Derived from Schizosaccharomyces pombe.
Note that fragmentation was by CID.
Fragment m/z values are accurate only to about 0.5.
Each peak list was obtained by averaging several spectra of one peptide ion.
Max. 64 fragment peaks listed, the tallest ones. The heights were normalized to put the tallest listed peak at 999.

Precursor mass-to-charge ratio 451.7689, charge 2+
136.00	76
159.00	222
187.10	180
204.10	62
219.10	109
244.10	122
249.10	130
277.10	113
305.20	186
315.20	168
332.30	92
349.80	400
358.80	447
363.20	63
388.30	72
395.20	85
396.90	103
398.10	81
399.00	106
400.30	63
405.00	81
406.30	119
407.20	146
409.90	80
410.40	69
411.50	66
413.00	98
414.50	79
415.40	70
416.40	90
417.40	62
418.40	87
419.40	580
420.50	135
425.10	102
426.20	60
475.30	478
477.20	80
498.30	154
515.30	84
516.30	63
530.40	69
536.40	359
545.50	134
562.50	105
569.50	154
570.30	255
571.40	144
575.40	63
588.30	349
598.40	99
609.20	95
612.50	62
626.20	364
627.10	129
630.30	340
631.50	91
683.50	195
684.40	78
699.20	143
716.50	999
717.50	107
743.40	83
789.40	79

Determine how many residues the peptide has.
9 amino acid residues.

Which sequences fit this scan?
SVQLGITGK [99%]

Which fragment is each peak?
716.50 = y7; 475.30 = y5; 358.80 = y7 2+; 588.30 = y6; 305.20 = y3; 187.10 = b2; 315.20 = b3; 717.50 = y7 M+1; 598.40 = b6; 418.40 = y4; 410.40 = b4-H2O; 204.10 = y2